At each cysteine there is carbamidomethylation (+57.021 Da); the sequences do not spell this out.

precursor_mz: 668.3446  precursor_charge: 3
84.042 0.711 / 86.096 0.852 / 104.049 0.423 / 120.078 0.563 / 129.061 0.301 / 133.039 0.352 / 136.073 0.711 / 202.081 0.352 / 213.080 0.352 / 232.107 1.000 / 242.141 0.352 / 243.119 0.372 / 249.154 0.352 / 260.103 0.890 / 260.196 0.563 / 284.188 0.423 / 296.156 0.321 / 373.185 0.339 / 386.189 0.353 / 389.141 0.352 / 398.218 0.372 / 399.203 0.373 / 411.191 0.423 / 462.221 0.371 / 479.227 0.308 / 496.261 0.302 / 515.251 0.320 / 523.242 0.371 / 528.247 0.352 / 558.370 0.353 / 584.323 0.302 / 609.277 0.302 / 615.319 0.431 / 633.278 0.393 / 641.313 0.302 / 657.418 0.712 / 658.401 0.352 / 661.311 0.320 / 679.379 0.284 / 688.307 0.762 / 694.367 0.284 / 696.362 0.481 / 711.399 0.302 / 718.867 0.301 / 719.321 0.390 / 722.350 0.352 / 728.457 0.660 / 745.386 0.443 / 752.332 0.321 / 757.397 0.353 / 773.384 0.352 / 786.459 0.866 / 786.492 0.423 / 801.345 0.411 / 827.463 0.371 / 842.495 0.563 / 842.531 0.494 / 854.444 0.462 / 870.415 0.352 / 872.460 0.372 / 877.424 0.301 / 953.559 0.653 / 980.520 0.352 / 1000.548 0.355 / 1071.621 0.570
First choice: CVELADLMTQNAVNLAIK, probability 0.90
Formula: C85H147N23O28S2
Calculated monoisotopic mass: 2002.0227 Da
Cleavages seen: 9 of 17
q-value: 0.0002
Source protein: WD repeat and HMG-box DNA-binding protein 1 (WDHD1, O75717)
Residues: 781-798
Taxon: Homo sapiens
Neutral mass: 2002.012 Da
Explained peaks: 84.042 (imm(E-H2O)) | 86.096 (imm(L/I)) | 104.049 (imm(M)) | 133.039 (a1) | 232.107 (a2) | 260.103 (b2) | 260.196 (y2) | 389.141 (b3) | 558.370 (y5) | 657.418 (y6) | 688.307 (b6) | 728.457 (y7) | 842.495 (y8) | 872.460 (y16 2+) | 953.559 (y9-NH3) | 1071.621 (y10)

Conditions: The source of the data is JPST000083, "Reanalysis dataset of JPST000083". Organism: Homo sapiens. Recorded for this sample: strain: 414C2 induced pluripotent stem cell line; material: cells. Protease: trypsin. MS instrument: TripleTOF 5600.